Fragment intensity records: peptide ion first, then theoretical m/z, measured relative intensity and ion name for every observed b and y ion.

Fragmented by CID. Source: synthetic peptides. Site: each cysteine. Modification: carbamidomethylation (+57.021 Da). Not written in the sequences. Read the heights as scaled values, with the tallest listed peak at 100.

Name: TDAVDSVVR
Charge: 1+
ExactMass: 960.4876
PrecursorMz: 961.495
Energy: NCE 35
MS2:
745.42	100 <y7>
460.29	35 <y4>
688.31	2 <b7>
589.25	1 <b6>
$$$$

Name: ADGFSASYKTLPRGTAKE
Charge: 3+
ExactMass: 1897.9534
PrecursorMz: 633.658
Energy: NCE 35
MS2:
754.91	100 <y14++>
876.46	62 <b17++>
856.95	58 <y16++>
711.39	31 <y13++>
675.87	25 <y12++>
828.44	14 <y15++>
758.42	11 <y7>
914.47	11 <y17++>
505.26	8 <y5>
550.82	8 <y10++>
812.41	8 <b16++>
972.55	5 <y9>
244.09	4 <b3>
391.16	4 <b4>
486.78	4 <y9++>
549.23	4 <b6>
619.81	4 <b12++>
187.07	2 <b2>
276.16	2 <y2>
379.71	2 <y7++>
436.25	2 <y8++>
478.19	2 <b5>
776.89	2 <b15++>
871.50	2 <y8>
1028.47	1 <b10>
$$$$

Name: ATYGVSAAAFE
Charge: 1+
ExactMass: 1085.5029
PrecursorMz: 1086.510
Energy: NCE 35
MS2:
939.46	100 <b10>
792.39	53 <b9>
721.35	24 <b8>
595.27	12 <y6>
650.31	11 <b7>
914.43	8 <y9>
437.20	5 <y4>
751.36	5 <y8>
694.34	4 <y7>
579.28	3 <b6>
366.17	1 <y3>
508.24	1 <y5>
$$$$

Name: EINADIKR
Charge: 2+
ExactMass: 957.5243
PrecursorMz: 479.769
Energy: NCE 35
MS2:
716.40	100 <y6>
358.71	67 <y6++>
415.25	67 <y7++>
416.30	67 <y3>
531.32	50 <y4>
602.36	33 <y5>
175.12	17 <y1>
303.21	17 <y2>
428.21	17 <b4>
$$$$

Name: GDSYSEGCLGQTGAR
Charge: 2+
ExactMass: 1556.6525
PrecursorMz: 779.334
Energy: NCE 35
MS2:
589.31	100 <y6>
919.44	93 <y9>
1135.52	55 <y11>
702.39	42 <y7>
1048.48	36 <y10>
404.23	33 <y4>
969.36	32 <b9>
862.42	27 <y8>
1154.44	21 <b11>
303.18	17 <y3>
532.28	17 <y5>
693.31	17 <y13++>
639.23	14 <b6>
1255.49	13 <b12>
649.79	11 <y12++>
856.28	11 <b8>
1383.55	11 <b14>
1026.38	10 <b10>
568.26	8 <y11++>
750.82	8 <y14++>
423.15	7 <b4>
696.25	7 <b7>
510.18	5 <b5>
1312.51	3 <b13>
246.16	2 <y2>
260.09	2 <b3>
431.71	2 <y8++>
524.75	2 <y10++>
1298.58	2 <y12>
$$$$

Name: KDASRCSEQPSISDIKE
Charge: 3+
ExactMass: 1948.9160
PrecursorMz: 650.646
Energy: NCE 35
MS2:
781.35	100 <b14++>
837.89	55 <b15++>
911.42	51 <y16++>
901.94	19 <b16++>
389.24	18 <y3>
531.74	15 <b9++>
888.47	14 <y8>
853.90	10 <y15++>
680.32	7 <b12++>
1062.46	7 <b9>
623.78	6 <b11++>
276.16	5 <y2>
444.74	5 <y8++>
591.30	5 <y5>
934.40	5 <b8>
580.26	4 <b10++>
723.84	4 <b13++>
818.39	4 <y14++>
467.71	2 <b8++>
504.27	2 <y4>
558.30	2 <b5>
696.82	2 <y12++>
704.38	2 <y6>
774.87	2 <y13++>
791.41	2 <y7>
805.36	2 <b7>
508.77	1 <y9++>
$$$$